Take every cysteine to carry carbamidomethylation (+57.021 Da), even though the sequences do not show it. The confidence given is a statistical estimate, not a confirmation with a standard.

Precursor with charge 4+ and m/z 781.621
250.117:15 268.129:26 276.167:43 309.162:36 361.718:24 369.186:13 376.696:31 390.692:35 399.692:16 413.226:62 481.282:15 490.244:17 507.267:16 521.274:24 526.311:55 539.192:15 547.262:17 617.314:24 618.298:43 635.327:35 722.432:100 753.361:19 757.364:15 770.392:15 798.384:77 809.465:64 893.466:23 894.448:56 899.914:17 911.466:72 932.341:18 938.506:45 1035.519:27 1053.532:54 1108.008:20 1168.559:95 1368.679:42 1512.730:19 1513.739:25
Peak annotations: y6 at 722.432, y10 at 1168.559, b8 at 798.384, b9 at 911.466, y7 at 809.465, y3 at 413.226, b9-NH3 at 894.448, y4 at 526.311, y9 at 1053.532, y8 at 938.506, b7-NH3 at 618.298, y2 at 276.167, y12 at 1368.679, b7-H2O 2+ at 309.162, b7 at 635.327, b8-H2O 2+ at 390.692, y9-H2O at 1035.519, y14 iso1 at 1513.739, y6 2+ at 361.718, b7-H2O at 617.314, b9-H2O at 893.466, y14 at 1512.730, b6-NH3 at 547.262, y17 2+ at 899.914, b5-NH3 at 490.244, b5 at 507.267, a8 at 770.392
Suggested sequence: QVAAHGAYLPSTEGNDGSSIDDESPVLHTR
Match probability: 0.99
Mods: none
Elemental formula: C131H203N39O50
Calculated mass: 3122.4541 Da
Explained intensity: 83%
Bond coverage: 15 of 29
From protein: PhoH-like protein (phoL, Q1LR88)
Protein's organism: Cupriavidus metallidurans
Precursor neutral mass: 3122.455 Da
Stretches of unproven order: Q1-H5, G6-A7, P10-E13, G14-D16, G17-S18, S19-I20, P25-V26, T29-R30

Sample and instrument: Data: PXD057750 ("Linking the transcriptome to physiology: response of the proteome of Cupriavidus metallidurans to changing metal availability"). Derived from Cupriavidus metallidurans CH34. The sample: medium: Tris-buffered mineral salt medium with sodium gluconate. enzyme=trypsin. Mass spectrometer Orbitrap Exploris 480, fragmentation HCD.